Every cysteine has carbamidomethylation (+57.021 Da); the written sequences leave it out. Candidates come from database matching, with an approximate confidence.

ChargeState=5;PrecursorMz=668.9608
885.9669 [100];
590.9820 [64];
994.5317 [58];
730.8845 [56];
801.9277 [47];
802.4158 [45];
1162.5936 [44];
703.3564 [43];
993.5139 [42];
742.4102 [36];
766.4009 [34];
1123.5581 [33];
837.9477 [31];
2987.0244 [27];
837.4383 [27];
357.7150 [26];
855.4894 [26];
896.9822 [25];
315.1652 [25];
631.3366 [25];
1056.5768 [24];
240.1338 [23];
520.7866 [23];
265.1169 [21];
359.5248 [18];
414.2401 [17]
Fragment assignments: 703.36 y6 | 1162.59 y10 | 631.34 y11^2 +V | 730.88 y13^2 +AQ | 766.40 y14^2 +A | 801.93 y15^2 +A | 837.44 y16^2 +A | 885.97 y17^2 +P | 590.98 y17^3 | 993.51 y20^2 +GSA | 414.24 b4 | 315.17 b6^2 +QS | 742.41 b7 +L | 855.49 b8 +L | 1056.58 b10 +SN | 896.98 b19-NH3^2 | 240.13 int APA
Proposed sequence: GKDIQSLLSNLSVGSAPAAAAQVTTEKPSEDKK (prob. 90%)
Chemical formula: C142H242N40O52
Calculated mass: 3339.7522 Da
Intensity explained: 70%
Neutral mass: 3339.768 Da
Order not shown by the fragments: G1-I4, Q5-S6, S9-N10, L11-V13, G14-A16, A21-Q22, T24-K27, P28-K33

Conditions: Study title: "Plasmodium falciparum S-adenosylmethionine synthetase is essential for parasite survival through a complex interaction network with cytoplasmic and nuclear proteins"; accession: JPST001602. Experimental condition: organism: Plasmodium falciparum; strain: NF54; extract: streptavidin pull-down of biotinylated proteins; method: nanoLC-MS/MS Orbitrap Exploris 480 DDA positive mode. Proteins were cut into peptides with trypsin. Fragmented using HCD.